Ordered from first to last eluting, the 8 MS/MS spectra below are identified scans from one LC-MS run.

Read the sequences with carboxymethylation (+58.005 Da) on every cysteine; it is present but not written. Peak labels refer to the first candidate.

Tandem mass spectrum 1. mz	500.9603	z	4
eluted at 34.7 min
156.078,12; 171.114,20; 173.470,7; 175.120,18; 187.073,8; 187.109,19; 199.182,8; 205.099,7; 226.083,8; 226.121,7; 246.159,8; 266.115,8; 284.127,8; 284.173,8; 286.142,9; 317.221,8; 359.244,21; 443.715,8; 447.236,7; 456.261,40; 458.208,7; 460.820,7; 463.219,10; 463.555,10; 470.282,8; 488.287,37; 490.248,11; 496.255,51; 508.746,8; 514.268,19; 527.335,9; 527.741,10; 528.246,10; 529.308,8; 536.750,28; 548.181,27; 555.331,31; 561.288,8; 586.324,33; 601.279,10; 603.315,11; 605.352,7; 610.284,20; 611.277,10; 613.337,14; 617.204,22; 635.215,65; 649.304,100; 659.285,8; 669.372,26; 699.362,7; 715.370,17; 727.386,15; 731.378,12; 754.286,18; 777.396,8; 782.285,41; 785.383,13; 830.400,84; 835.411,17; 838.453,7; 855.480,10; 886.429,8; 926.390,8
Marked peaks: 284.173 (y2 +HK); 447.236 (y3 +Y); 561.288 (y4 +N); 785.383 (y6 +SH); 886.429 (y7 +T); 443.715 (y7^2); 536.750 (y9^2 +GE); 610.284 (y10^2 +F); 548.181 (b4); 635.215 (b5 +S); 782.285 (b6 +F); 527.741 (y9-H2O^2); 601.279 (y10-H2O^2); 617.204 (b5-H2O); 754.286 (a6); 528.246 (y9-H2O^2+i)
Hits:
1) CRDDSFFGETSHNYHK: high, 99%
Precursor mass error: +0.1 ppm
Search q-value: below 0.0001
Order not fixed by the main ion series: C1-D4, G8-E9, S11-H12, H15-K16
Probably mixed in: GIDEGPDGLK/2 at m/z 500.75, with 171.114 (b2); 286.142 (b3); 317.221 (y3); 586.324 (y6); 715.370 (y7); 830.400 (y8)

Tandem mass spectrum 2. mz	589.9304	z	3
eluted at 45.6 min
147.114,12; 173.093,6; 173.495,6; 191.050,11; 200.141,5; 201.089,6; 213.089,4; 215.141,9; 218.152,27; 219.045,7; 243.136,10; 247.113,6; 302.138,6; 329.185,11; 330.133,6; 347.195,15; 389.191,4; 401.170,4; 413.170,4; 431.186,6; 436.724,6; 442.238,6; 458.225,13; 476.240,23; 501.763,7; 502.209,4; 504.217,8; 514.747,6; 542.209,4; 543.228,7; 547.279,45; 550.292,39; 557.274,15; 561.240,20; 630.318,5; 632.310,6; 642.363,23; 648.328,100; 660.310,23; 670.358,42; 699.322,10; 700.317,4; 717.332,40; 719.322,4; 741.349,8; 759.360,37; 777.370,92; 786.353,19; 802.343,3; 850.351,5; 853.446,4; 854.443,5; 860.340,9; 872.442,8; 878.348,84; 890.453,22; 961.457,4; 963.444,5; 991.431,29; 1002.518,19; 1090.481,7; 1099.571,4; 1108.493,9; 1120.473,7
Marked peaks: 147.114 (y1 +K); 218.152 (y2 +A); 347.195 (y3 +E); 476.240 (y4 +E); 547.279 (y5 +A); 648.328 (y6 +T); 777.370 (y7 +E); 890.453 (y8 +L); 1108.493 (y10 +GC); 389.191 (b3 +KME); 504.217 (b4 +D); 561.240 (b5 +G); 660.310 (b6 +V); 717.332 (b7 +G); 878.348 (b8 +C); 991.431 (b9 +L); 1120.473 (b10 +E); 200.141 (y2-H2O); 329.185 (y3-H2O); 458.225 (y4-H2O); 630.318 (y6-H2O); 759.360 (y7-H2O); 872.442 (y8-H2O); 436.724 (y8-H2O^2); 1090.481 (y10-H2O); 543.228 (b5-H2O); 699.322 (b7-H2O); 860.340 (b8-H2O); 802.343 (b15-H2O^2); 632.310 (a6); 850.351 (a8); 963.444 (a9); 173.093 (int. TA); 191.050 (int. GC-CO); 201.089 (int. AE); 215.141 (int. LE-CO); 219.045 (int. GC); 243.136 (int. LE); 302.138 (int. ETA); 330.133 (int. AEE); 401.170 (int. EDGV)
Hits:
1) KMEDGVGCLETAEEAK: high, 99%
Precursor mass error: -0.5 ppm
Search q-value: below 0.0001
Species: Mus musculus
Order not fixed by the main ion series: K1-E3

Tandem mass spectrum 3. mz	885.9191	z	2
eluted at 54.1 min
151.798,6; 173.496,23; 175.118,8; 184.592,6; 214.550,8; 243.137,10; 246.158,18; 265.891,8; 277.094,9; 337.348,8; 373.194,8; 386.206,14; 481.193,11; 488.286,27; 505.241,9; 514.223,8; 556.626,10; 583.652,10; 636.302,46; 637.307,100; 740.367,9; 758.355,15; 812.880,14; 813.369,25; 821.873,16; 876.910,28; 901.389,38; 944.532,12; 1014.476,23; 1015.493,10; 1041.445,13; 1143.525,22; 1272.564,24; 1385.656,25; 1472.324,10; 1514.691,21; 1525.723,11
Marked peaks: 175.118 (y1 +R); 246.158 (y2 +A); 488.286 (y4 +LE); 740.367 (y6 +HD); 901.389 (y7 +C); 1014.476 (y8 +I); 1143.525 (y9 +E); 1272.564 (y10 +E); 1385.656 (y11 +L); 1514.691 (y12 +E); 821.873 (y13^2 +Q); 386.206 (b3 +KQE); 812.880 (y13-H2O^2); 813.369 (y13-NH3^2); 243.137 (int. EL)
Hits:
1) KQELEEICHDLEAR: high, 99%
Precursor mass error: -1.0 ppm
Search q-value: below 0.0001
Species: Mus musculus
Order not fixed by the main ion series: H9-D10, L11-E12

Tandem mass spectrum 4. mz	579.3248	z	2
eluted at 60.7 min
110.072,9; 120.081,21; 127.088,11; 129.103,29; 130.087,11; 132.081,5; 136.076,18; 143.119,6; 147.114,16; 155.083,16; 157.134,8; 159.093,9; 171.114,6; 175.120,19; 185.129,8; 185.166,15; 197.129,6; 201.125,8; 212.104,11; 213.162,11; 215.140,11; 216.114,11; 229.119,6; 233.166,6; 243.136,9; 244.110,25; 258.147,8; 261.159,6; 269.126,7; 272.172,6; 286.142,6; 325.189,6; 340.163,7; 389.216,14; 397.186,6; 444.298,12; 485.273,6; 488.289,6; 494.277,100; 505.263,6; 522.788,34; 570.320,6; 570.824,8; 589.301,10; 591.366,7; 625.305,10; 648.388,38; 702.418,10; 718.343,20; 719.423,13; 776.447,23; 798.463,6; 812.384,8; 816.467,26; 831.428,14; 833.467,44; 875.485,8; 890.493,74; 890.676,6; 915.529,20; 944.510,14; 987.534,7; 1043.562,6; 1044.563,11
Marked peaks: 175.120 (y1 +R); 444.298 (y4 +GVL); 591.366 (y5 +F); 648.388 (y6 +G); 719.423 (y7 +A); 776.447 (y8 +G); 833.467 (y9 +G); 890.493 (y10 +G); 987.534 (y11 +P); 494.277 (y11^2); 1044.563 (y12 +G); 522.788 (y12^2); 171.114 (b2 +LG); 325.189 (b4 +PG); 143.119 (a2); 570.320 (prec-H2O^2); 570.824 (prec-NH3^2); 127.088 (int. GP-CO); 155.083 (int. GP); 185.166 (int. VL-CO); 212.104 (int. GPG); 213.162 (int. VL); 269.126 (int. GPGG); 340.163 (int. PGGGA); 397.186 (int. PGGGAG); 120.081 (immonium F)
Hits:
1) LGPGGGAGFGVLR: high, 99%
Precursor mass error: -0.2 ppm
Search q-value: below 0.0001
Species: Mus musculus
Order not fixed by the main ion series: G10-L12
Probably mixed in: GWVNTLVGGQK/2 at m/z 579.82, with 147.114 (y1); 244.110 (b2); 389.216 (y4); 488.289 (y5); 702.418 (y7); 816.467 (y8); 915.529 (y9)

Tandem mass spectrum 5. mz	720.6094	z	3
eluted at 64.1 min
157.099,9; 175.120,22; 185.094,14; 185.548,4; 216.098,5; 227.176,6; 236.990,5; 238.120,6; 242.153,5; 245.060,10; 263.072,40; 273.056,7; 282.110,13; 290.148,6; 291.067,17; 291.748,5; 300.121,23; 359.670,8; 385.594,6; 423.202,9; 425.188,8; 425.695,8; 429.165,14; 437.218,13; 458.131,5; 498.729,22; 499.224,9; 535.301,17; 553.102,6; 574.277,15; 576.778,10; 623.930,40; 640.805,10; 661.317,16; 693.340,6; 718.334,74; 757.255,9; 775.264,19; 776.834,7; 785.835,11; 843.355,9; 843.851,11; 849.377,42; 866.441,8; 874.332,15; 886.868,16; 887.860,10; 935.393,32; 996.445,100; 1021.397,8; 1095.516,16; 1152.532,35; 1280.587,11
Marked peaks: 175.120 (y1 +R); 290.148 (y2 +D); 437.218 (y3 +F); 574.277 (y4 +H); 661.317 (y5 +S); 718.334 (y6 +G); 359.670 (y6^2); 849.377 (y7 +M); 425.188 (y7^2); 996.445 (y8 +F); 498.729 (y8^2); 1095.516 (y9 +V); 1152.532 (y10 +G); 576.778 (y10^2); 1280.587 (y12 +GA); 640.805 (y12^2); 785.835 (y14^2 +EC); 843.355 (y15^2 +D); 886.868 (y16^2 +S); 935.393 (y17^2 +P); 623.930 (y17^3); 291.067 (b2 +EC); 776.834 (y14-H2O^2); 273.056 (b2-H2O); 263.072 (a2); 157.099 (int. GV); 185.094 (int. PS); 282.110 (int. PSD-H2O); 300.121 (int. PSD); 429.165 (int. PSDE); 843.851 (y15^2+i)
Hits:
1) ECPSDECGAGVFMGSHFDR: high, 99%
Precursor mass error: +1.5 ppm
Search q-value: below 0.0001
Species: Mus musculus
Order not fixed by the main ion series: E1-C2, E6-C7, G8-A9

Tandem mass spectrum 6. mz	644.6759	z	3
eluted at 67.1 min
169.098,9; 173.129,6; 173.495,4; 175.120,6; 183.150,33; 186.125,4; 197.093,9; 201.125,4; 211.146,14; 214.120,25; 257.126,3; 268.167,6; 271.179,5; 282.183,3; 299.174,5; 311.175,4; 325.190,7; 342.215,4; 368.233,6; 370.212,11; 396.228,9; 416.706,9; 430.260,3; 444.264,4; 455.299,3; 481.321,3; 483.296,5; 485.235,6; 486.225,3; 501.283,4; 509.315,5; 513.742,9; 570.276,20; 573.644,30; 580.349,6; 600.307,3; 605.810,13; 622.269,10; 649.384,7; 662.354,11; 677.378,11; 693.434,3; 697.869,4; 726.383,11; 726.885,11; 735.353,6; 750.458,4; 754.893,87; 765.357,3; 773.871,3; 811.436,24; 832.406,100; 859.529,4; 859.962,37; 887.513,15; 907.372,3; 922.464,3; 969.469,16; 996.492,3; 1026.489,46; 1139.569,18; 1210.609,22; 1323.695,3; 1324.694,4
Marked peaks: 175.120 (y1 +R); 622.269 (y6); 735.353 (y7 +L); 832.406 (y8 +P); 416.706 (y8^2); 969.469 (y9 +H); 485.235 (y9^2); 1026.489 (y10 +G); 513.742 (y10^2); 1139.569 (y11 +L); 1210.609 (y12 +A); 605.810 (y12^2); 1323.695 (y13 +I); 662.354 (y13^2); 697.869 (y14^2 +A); 726.383 (y15^2 +G); 754.893 (y16^2 +G); 811.436 (y17^2 +L); 859.962 (y18^2 +P); 573.644 (y18^3); 214.120 (b2 +VN); 311.175 (b3 +P); 197.093 (b2-NH3); 186.125 (a2); 183.150 (int. PL-CO); 211.146 (int. PL); 268.167 (int. PLG); 299.174 (int. LGGA); 325.190 (int. NPL); 396.228 (int. PLGGA); 509.315 (int. PLGGAI); 726.885 (y15^2+i); 1324.694 (y13+i)
Hits:
1) VNPLGGAIALGHPLGCTGAR: high, 99%
Precursor mass error: +0.6 ppm
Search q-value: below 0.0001
Order not fixed by the main ion series: V1-N2, G15-A19

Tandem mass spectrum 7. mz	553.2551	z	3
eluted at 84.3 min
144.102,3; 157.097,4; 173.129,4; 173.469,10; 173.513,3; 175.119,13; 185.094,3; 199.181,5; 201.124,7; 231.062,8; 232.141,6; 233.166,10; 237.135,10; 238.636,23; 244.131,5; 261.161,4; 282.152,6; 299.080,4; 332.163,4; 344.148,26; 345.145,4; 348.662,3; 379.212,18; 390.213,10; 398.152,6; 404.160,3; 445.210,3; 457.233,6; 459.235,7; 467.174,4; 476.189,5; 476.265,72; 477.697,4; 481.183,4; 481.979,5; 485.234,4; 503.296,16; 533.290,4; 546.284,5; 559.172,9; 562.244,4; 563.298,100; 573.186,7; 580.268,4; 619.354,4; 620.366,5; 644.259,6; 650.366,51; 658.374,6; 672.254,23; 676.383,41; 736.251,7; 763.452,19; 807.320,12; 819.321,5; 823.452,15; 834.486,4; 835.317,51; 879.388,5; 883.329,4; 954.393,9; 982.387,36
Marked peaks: 175.119 (y1 +R); 232.141 (y2 +G); 379.212 (y3 +F); 476.265 (y4 +P); 238.636 (y4^2); 563.298 (y5 +S); 282.152 (y5^2); 676.383 (y6 +I); 823.452 (y7 +F); 237.135 (b2 +VH); 398.152 (b3 +C); 559.172 (b4 +C); 672.254 (b5 +L); 835.317 (b6 +Y); 982.387 (b7 +F); 459.235 (y4-NH3); 658.374 (y6-H2O); 644.259 (a5); 807.320 (a6); 954.393 (a7); 157.097 (int. SP-CO); 173.129 (int. IS-CO); 185.094 (int. SP); 201.124 (int. IS); 233.166 (int. FI-CO); 261.161 (int. FI); 299.080 (int. HC); 332.163 (int. SPF); 573.186 (int. HCCL)
Hits:
1) VHCCLYFISPFGR: high, 99%
Precursor mass error: +0.4 ppm
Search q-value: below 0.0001
Species: Mus musculus
Order not fixed by the main ion series: V1-H2

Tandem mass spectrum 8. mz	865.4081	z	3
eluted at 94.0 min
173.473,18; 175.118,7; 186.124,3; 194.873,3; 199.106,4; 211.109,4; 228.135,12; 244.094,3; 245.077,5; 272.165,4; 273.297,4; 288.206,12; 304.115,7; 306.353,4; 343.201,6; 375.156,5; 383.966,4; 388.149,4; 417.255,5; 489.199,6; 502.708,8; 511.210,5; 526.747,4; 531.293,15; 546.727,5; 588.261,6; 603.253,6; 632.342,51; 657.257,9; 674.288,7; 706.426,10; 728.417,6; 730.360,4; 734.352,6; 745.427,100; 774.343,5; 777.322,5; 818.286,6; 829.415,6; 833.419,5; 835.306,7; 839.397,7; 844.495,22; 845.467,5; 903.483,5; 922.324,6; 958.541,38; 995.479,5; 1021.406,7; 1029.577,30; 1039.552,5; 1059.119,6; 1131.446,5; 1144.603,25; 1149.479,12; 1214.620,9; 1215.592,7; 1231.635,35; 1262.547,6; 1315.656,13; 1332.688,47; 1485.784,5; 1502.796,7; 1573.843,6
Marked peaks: 175.118 (y1 +R); 288.206 (y2 +L); 417.255 (y3 +E); 531.293 (y4 +N); 632.342 (y5 +T); 745.427 (y6 +L); 844.495 (y7 +V); 958.541 (y8 +N); 1029.577 (y9 +A); 1144.603 (y10 +D); 1231.635 (y11 +S); 1332.688 (y12 +T); 1502.796 (y14 +GI); 1573.843 (y15 +A); 228.135 (b2 +LN); 603.253 (b5 +EDM); 674.288 (b6 +A); 835.306 (b7 +C); 1021.406 (b9 +SV); 1262.547 (b12 +AGI); 1214.620 (y11-NH3); 1315.656 (y12-NH3); 1485.784 (y14-NH3); 211.109 (b2-NH3); 657.257 (b6-NH3); 818.286 (b7-NH3); 1131.446 (b11-H2O); 244.094 (int. NE); 245.077 (int. ED); 272.165 (int. GIT); 304.115 (int. TSD); 343.201 (int. AGIT); 375.156 (int. TSDA); 388.149 (int. SDAN)
Hits:
1) LNEDMACSVAGITSDANVLTNELR: high, 99%
Precursor mass error: +1.0 ppm
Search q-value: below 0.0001
Species: Mus musculus
Order not fixed by the main ion series: L1-N2, E3-M5, S8-V9, G11-I12

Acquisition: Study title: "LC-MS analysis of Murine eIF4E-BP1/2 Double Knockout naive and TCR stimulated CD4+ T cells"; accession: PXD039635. Biological source: Mus musculus. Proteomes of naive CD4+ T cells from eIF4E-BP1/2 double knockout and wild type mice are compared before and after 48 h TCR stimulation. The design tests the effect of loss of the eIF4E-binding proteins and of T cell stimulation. Conditions of this sample: material: CD4+ T cells. Proteins were cut into peptides with trypsin. Spectra were acquired on Orbitrap Fusion.